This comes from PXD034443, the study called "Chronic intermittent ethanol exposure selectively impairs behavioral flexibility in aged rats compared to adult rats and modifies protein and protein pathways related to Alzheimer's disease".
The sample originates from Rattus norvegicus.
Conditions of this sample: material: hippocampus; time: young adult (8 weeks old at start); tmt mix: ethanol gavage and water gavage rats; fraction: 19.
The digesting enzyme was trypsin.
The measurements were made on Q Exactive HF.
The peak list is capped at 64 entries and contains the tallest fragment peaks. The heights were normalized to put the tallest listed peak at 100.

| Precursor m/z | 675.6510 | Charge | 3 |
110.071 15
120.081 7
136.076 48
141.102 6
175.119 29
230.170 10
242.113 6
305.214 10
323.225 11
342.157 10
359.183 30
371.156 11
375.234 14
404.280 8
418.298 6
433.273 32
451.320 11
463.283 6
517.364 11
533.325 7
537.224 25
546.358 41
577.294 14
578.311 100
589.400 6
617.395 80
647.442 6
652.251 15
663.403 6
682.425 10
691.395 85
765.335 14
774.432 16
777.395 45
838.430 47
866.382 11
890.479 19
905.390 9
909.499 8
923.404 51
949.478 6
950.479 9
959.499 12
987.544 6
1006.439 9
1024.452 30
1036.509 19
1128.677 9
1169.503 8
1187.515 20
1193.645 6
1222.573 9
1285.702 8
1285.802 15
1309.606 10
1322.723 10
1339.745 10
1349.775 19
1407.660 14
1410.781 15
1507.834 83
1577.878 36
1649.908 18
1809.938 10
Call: [TMTpro]-GTDIM[Oxidation]YTGTLDC[Carbamidomethyl]W[Oxidation]R
How sure: 90%
Molecular formula: C80[13C]7H134N20[15N]2O29S2
Calculated mass: 2023.9304 Da
Intensity explained: 44%
Cleavages seen: 11 of 13
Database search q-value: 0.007
Stretches of unproven order: G1-T2, C12-W13
Fragment assignments:
| m/z | ion |
|---|---|
| 136.076 | Y immonium |
| 175.119 | y1 |
| 305.214 | whole tag |
| 359.183 | y2-H2O |
| 463.283 | b2 |
| 537.224 | y3 |
| 578.311 | b3 |
| 652.251 | y4 |
| 663.403 | a4 |
| 691.395 | b4 |
| 765.335 | y5 |
| 774.432 | b5-CH4SO |
| 838.430 | b5 |
| 866.382 | y6 |
| 905.390 | y7-H2O |
| 923.404 | y7 |
| 1006.439 | y8-H2O |
| 1024.452 | y8 |
| 1169.503 | y9-H2O |
| 1187.515 | y9 |